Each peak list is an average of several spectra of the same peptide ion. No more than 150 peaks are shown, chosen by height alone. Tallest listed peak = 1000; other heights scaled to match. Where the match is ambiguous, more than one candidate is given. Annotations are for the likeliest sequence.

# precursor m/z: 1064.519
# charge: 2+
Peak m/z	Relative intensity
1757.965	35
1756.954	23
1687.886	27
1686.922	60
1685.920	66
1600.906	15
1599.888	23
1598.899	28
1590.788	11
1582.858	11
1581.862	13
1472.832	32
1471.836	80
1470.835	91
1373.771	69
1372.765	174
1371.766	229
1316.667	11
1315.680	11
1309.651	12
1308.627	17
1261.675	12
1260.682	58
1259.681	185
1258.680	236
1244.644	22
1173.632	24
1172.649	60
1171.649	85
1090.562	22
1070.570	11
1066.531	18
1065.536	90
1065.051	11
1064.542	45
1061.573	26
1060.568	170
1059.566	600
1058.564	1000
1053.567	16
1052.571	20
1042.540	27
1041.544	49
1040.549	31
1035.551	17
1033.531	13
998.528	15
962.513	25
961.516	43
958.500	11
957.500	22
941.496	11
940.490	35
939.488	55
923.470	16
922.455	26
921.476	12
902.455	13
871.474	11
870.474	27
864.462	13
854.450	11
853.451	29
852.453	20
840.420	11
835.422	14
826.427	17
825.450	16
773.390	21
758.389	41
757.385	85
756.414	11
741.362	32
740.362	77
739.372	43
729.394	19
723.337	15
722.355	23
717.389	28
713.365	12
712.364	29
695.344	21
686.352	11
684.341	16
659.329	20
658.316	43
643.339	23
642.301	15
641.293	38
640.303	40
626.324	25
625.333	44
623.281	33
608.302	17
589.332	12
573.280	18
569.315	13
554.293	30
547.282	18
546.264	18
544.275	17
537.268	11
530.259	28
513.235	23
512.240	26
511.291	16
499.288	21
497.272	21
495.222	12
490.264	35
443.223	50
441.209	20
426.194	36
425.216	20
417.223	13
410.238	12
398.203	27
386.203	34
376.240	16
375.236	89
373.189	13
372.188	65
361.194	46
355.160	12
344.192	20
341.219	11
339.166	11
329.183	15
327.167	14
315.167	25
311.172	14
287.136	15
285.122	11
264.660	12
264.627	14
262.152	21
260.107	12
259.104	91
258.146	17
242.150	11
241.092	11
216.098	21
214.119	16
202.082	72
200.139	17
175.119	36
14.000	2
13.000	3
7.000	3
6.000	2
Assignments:
* 175.119 = y1 +R
* 417.223 = y3 +QN
* 546.264 = y4 +E
* 659.329 = y5 +I
* 773.390 = y6 +N
* 1033.531 = y8 +FI
* 1090.562 = y9 +G
* 1308.627 = y11 +AM[Oxidation]
* 214.119 = b2 +VN
* 361.194 = b3 +F
* 537.268 = y9-NH3++
* 1244.644 = y11-CH4SO
* 1315.680 = y12-CH4SO
* 1590.788 = y14-CH4SO
* 756.414 = b7-CH4SO
* 1309.651 = y11 13C
* 1316.667 = y12-CH4SO 13C
Likeliest peptide: VNFLM[Oxidation]QAAM[Oxidation]GFINIEQNR 90%
Calculated mass: 2127.0241 Da
Matched intensity: 5%
Protein match: Magnesium transport protein CorA (corA, P0ABI4)
Position in protein: 237-254
Stretches of unproven order: V1-N2, L4-A7, A8-M9, F11-I12, Q16-N17

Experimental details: In terms of species, the sample is from Escherichia coli. Fragmentation: HCD.